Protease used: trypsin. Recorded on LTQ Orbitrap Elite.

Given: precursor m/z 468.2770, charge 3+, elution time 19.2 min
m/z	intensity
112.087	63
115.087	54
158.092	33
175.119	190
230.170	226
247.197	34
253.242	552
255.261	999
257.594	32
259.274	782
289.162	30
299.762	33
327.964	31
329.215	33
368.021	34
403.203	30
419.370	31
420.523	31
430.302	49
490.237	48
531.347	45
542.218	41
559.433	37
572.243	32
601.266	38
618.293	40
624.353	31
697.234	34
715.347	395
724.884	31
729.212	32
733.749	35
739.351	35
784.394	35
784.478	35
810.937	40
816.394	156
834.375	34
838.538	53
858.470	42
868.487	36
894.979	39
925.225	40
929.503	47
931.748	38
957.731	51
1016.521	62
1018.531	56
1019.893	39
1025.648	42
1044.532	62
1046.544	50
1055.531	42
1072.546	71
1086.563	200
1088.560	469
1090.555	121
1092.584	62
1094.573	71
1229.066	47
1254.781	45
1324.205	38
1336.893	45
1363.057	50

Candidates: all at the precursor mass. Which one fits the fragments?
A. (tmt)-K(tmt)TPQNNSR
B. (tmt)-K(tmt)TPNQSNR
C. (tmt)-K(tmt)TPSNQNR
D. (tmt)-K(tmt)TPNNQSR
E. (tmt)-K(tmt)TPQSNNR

Candidate E, (tmt)-K(tmt)TPQSNNR. Matched b and y fragment ions: 5 for A, 5 for B, 5 for C, 4 for D and 7 for E.

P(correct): 99%
Peaks accounted for: y6 at 715.347, whole tag at 230.170, y1 at 175.119, y7 at 816.394, immonium R-NH3 at 112.087, y4 at 490.237, y5 at 618.293, y5-NH3 at 601.266, a1 at 559.433, y1-NH3 at 158.092, y3 at 403.203, y2 at 289.162